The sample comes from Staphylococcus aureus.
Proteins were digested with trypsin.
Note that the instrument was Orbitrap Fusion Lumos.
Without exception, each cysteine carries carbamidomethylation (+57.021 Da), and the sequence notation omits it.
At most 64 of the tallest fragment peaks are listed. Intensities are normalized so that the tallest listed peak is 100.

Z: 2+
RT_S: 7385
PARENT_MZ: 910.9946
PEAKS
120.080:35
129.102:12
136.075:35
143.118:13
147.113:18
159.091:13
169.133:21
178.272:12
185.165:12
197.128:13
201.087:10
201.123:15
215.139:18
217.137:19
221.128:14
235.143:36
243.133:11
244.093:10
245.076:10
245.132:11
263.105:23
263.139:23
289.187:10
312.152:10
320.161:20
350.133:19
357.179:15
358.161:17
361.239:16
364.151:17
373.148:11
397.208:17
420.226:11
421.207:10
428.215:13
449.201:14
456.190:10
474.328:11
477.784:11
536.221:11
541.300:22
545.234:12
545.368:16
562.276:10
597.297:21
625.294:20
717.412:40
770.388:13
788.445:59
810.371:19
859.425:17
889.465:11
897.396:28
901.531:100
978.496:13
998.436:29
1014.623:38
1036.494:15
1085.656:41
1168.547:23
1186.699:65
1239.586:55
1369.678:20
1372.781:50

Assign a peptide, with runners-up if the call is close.
VYGEWTAILAGDALLTK
Confidence: very high
Other possibilities: none found

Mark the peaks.
129.102 is y1-H2O | 136.075 is Imm-Y | 147.113 is y1 | 159.091 is Imm-W | 197.128 is int LT-H2O | 215.139 is int LT | 235.143 is a2 | 244.093 is int AGD | 245.132 is b2-H2O | 263.139 is b2 | 320.161 is b3 | 350.133 is int YGE | 357.179 is int LAGD | 361.239 is y3 | 373.148 is int GEW | 421.207 is a4 | 449.201 is b4 | 474.328 is y4 | 545.368 is y5 | 717.412 is y7 | 788.445 is y8 | 901.531 is y9 | 1014.623 is y10 | 1085.656 is y11 | 1186.699 is y12 | 1372.781 is y13

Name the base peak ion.
The ion y9 gives the peak at m/z 901.531; it corresponds to the last 9 residues (LAGDALLTK), charge 1+.

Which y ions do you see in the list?
y1, y3, y4, y5, y7, y8, y9, y10, y11, y12 and y13.

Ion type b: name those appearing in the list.
b2, b3 and b4.